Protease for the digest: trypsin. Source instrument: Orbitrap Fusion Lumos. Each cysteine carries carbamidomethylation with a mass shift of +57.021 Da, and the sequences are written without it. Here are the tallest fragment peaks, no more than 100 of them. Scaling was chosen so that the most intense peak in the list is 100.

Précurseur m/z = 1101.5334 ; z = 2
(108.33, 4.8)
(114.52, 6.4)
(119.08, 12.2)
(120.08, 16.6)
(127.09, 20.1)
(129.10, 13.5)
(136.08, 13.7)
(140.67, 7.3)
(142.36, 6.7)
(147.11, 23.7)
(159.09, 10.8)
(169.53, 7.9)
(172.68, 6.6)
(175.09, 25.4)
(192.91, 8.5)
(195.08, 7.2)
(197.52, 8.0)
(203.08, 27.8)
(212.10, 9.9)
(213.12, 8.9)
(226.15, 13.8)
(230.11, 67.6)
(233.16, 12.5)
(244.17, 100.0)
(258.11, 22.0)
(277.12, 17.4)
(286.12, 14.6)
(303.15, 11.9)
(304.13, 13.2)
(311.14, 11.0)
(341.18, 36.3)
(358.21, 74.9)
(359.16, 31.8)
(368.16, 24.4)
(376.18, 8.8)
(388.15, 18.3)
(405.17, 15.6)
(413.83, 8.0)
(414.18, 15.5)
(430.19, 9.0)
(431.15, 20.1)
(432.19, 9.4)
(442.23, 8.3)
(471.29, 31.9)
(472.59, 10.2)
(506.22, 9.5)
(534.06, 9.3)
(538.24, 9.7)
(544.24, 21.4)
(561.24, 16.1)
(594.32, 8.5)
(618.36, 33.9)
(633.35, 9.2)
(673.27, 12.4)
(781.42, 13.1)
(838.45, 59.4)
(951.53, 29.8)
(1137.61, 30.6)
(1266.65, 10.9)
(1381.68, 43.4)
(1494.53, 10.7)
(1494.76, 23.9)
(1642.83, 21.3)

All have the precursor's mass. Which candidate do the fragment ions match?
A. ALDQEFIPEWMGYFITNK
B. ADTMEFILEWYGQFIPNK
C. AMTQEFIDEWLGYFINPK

C

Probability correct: 99%
What each peak is:
imm(F)	120.08
y1-H2O	129.10
imm(Y)	136.08
y1	147.11
imm(W)	159.09
a2	175.09
b2	203.08
internal NP	212.10
y2-H2O	226.15
internal TQ	230.11
y2	244.17
internal QE	258.11
internal EF	277.12
b3-H2O	286.12
b3	304.13
internal YF	311.14
y3-NH3	341.18
y3	358.21
internal TQE	359.16
internal GYF	368.16
internal FID	376.18
internal QEF	405.17
b4-H2O	414.18
internal DEW	431.15
b4	432.19
y4	471.29
internal TQEF	506.22
internal IDEW	544.24
b5	561.24
y5	618.36
y6	781.42
y7	838.45
y8	951.53
y9	1137.61
y10	1266.65
y11	1381.68
y12	1494.76